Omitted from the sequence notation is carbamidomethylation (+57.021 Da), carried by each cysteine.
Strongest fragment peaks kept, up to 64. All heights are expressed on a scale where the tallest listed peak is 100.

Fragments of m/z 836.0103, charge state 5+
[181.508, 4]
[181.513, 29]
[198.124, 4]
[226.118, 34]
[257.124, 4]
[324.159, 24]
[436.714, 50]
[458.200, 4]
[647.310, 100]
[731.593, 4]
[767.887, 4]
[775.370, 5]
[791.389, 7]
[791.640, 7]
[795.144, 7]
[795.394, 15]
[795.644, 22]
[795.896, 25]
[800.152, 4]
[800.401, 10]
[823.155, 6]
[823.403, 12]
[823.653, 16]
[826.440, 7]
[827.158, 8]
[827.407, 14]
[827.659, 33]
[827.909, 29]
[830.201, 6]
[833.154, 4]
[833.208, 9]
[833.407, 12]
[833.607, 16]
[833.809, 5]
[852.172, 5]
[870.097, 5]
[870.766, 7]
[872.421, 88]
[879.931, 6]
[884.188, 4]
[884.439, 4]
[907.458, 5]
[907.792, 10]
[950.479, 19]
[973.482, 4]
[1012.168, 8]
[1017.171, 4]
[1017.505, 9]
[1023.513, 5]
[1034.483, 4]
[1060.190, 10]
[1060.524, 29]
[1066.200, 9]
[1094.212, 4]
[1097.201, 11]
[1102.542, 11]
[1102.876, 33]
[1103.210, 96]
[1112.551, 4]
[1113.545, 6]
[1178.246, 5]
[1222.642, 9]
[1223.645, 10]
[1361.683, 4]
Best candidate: AKELQQQPALDPWEHAELHQQQLQSNQQPQPGGSSSR
Estimated confidence: about even, 60%
Other contenders: -
Identified fragments: 324.16 (y7^2), 436.71 (y9^2), 458.20 (int. QSNQ), 647.31 (y7), 775.37 (y8), 826.44 (b7), 872.42 (y9), 1102.54 (b19-H2O^2), 1222.64 (b11), 1223.65 (b11+i)

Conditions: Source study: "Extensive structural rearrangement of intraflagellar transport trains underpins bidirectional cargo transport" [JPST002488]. The sample originates from Chlamydomonas reinhardtii. Conditions of this sample: strain: CC-4422 (dhc1b-3, mt+); genotype: dhc1b-3 temperature-sensitive dynein-2 heavy chain mutant; material: cilia; treatment: 34 °C for 10 hours, in situ DSSO cross-linking; medium: Tris-acetate-phosphate (TAP); extract: DSSO cross-linked peptides, size exclusion chromatography fraction; fraction: SEC A4. Proteins were proteolysed with trypsin. Data acquired on Orbitrap Eclipse.